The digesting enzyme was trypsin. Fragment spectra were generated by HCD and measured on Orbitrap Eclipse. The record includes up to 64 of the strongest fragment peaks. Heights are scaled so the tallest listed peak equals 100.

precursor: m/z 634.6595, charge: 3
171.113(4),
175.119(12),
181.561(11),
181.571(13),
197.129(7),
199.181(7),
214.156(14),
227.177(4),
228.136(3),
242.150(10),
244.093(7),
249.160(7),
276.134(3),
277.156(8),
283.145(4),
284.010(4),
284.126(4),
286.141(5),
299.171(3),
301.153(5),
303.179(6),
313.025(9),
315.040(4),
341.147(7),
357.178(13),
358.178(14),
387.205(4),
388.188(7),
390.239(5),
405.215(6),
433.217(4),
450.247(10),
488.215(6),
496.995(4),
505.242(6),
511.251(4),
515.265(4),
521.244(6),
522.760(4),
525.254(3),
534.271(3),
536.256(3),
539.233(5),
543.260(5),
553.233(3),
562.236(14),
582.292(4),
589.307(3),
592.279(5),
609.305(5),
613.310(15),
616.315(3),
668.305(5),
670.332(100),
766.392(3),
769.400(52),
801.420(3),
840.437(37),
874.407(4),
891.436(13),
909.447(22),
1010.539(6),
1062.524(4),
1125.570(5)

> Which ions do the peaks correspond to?
internal AV = 171.11 | y1 = 175.12 | a2 = 214.16 | internal AVG = 228.14 | b2 = 242.15 | internal IY-CO = 249.16 | internal FQ = 276.13 | internal IY = 277.16 | internal PAD = 284.13 | internal DK[Acetyl] = 286.14 | y2 = 303.18 | internal GPAD = 341.15 | internal ADK[Acetyl] = 357.18 | b3-H2O = 387.21 | b3-NH3 = 388.19 | b3 = 405.22 | y3-NH3 = 433.22 | y3 = 450.25 | b9-H2O++ = 522.76 | b4-H2O = 534.27 | b5-NH3 = 592.28 | b5 = 609.31 | y4 = 613.31 | y5 = 670.33 | y6 = 769.40 | y7 = 840.44 | b8-H2O = 874.41 | y8 = 1010.54 | b9 = 1062.52 | y9 = 1125.57

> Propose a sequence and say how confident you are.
{"QIYFGPADK[Acetyl]AVGYFQR": "almost certain"}

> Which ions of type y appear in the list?
y1, y2, y3, y4, y5, y6, y7, y8 and y9.

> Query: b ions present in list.
b2, b3, b5 and b9.